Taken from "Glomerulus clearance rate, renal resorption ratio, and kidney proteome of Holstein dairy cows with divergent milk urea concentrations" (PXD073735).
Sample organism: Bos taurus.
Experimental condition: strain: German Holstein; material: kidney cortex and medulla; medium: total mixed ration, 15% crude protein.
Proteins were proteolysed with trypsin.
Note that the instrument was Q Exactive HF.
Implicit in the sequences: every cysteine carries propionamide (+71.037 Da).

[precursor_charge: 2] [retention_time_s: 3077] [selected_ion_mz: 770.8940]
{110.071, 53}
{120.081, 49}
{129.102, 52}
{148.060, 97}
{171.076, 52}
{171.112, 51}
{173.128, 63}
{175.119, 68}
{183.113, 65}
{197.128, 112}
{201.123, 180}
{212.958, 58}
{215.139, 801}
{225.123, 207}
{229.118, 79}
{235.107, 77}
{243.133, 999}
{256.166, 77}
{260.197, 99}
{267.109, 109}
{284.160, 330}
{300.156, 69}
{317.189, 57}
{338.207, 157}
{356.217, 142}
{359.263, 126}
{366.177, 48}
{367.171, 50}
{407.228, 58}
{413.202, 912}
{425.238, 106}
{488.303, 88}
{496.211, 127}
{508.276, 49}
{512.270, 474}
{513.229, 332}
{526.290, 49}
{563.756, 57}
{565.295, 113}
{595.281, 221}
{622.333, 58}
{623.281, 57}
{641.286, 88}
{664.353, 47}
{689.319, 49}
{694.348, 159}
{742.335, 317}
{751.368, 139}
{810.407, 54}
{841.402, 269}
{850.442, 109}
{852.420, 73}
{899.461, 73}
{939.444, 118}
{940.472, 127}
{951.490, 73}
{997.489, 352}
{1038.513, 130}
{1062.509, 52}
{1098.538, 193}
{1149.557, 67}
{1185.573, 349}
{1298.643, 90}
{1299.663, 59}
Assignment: ELLSTGVVTQHEVE
Assignment confidence: 0.99
Mods: none
Theoretical neutral mass: 1539.7781 Da
Intensity explained: 56%
Cleavages seen: 10 of 13
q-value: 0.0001
From protein: Succinyl-CoA:glutarate-CoA transferase (SUGCT, A0AAA9S0N1)
Location: 452-465
Labelled peaks:
243.133: b2+
215.139: a2+
997.489: y9+
1185.573: y11+
513.229: y4+
742.335: y6+
841.402: y7+
225.123: b2-H2O+
1098.538: y10+
201.123: int. LS
338.207: b3-H2O+
356.217: b3+
496.211: int. TQHE
940.472: y8+
267.109: int. HE
425.238: b4-H2O+
148.060: y1+
1298.643: y12+
641.286: y5+
229.118: y2-H2O+
256.166: int. GVV
183.113: int. LS-H2O
173.128: int. LS-CO
623.281: y5-H2O+
110.071: imm. H
367.171: int. TQH
526.290: b5-H2O+
366.177: int. HEV